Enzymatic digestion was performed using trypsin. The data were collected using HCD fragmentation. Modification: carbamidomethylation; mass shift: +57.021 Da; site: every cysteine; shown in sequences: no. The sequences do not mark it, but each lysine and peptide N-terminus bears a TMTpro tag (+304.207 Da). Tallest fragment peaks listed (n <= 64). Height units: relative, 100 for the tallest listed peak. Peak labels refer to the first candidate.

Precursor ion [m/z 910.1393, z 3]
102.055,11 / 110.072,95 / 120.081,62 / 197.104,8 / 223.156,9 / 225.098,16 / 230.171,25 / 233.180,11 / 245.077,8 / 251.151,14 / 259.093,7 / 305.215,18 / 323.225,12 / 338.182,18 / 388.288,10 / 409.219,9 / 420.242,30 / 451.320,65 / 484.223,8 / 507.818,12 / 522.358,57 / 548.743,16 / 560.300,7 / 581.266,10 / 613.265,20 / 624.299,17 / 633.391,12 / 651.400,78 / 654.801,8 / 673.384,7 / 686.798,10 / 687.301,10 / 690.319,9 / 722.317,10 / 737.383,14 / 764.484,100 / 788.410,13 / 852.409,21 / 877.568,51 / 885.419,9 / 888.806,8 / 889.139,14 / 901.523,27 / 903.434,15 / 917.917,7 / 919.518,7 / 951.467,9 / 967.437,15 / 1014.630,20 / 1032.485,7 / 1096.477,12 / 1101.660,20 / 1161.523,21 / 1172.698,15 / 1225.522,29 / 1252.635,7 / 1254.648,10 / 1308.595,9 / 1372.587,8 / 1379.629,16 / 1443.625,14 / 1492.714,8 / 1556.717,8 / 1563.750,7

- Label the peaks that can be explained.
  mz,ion
451.320,y1
522.358,y2
651.400,y3
764.484,y4
877.568,y5
1014.630,y6
507.818,y6^2+
1101.660,y7
1172.698,y8
420.242,b1
624.299,b3
737.383,b4
852.409,b5
967.437,b6
1096.477,b7
1225.522,b8
1372.587,b9
1443.625,b10
1556.717,b11
633.391,y3-18
560.300,b3-64
673.384,b4-64
788.410,b5-64
903.434,b6-64
1032.485,b7-64
1161.523,b8-64
1308.595,b9-64
1379.629,b10-64
1492.714,b11-64
1563.750,b12-64
888.806,p-64^3+
197.104,internal-SH-28
223.156,internal-HL-28
225.098,internal-SH
245.077,internal-DE
251.151,internal-HL
259.093,internal-EE
338.182,internal-SHL
409.219,internal-LASH
102.055,E immonium
110.072,H immonium
120.081,F immonium
305.215,tag ion
889.139,p-64^3+ isotope

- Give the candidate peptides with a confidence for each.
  {"DGM[Oxidation]LDDEEFALASHLIEAK": "99%"}

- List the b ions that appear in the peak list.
  b1, b3, b4, b5, b6, b7, b8, b9, b10 and b11.

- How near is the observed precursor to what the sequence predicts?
  The calculated m/z equals 910.1380; accordingly, the error equals +1.4 ppm.

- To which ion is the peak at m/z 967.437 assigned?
  Identity of m/z 967.437: b6 - the first 6 residues (DGMLDD), charge 1+.

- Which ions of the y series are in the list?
  y1, y2, y3, y4, y5, y6, y7 and y8.